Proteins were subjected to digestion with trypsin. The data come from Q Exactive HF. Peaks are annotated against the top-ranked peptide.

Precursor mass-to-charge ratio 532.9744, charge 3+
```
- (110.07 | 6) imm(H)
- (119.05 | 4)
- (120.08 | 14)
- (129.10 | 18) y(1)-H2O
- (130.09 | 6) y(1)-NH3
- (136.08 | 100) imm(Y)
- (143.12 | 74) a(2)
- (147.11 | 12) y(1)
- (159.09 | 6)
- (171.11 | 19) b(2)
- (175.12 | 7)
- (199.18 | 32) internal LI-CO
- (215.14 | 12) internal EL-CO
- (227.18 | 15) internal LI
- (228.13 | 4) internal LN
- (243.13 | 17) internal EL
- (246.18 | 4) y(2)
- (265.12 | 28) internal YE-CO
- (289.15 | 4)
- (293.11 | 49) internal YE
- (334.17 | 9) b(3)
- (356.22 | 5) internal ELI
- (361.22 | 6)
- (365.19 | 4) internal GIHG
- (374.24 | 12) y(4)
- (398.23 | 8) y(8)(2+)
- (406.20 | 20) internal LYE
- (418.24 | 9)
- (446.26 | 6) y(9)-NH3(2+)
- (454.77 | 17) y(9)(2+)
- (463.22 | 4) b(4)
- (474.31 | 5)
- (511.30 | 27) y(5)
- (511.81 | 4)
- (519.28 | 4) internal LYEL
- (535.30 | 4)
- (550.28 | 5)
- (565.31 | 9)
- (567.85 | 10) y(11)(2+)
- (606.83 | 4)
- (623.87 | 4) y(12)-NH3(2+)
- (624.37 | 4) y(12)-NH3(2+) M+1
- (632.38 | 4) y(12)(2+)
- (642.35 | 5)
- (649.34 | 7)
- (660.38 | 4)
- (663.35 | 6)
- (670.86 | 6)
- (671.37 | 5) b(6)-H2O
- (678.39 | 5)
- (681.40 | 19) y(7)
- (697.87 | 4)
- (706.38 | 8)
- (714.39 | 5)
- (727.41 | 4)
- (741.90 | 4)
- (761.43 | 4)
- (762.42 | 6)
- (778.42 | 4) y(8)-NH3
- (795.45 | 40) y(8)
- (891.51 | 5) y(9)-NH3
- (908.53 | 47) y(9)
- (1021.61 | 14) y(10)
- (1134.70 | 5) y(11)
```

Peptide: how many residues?
15 amino acid residues.

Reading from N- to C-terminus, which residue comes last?
K = lysine.

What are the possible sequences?
1) GLYELILNGIHGAVK, 99%

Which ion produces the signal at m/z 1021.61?
The peak at m/z 1021.61 belongs to y(10), i.e. the last 10 residues (ILNGIHGAVK), charge 1+.

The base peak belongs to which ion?
m/z 136.08 = imm(Y); the immonium ion of tyrosine.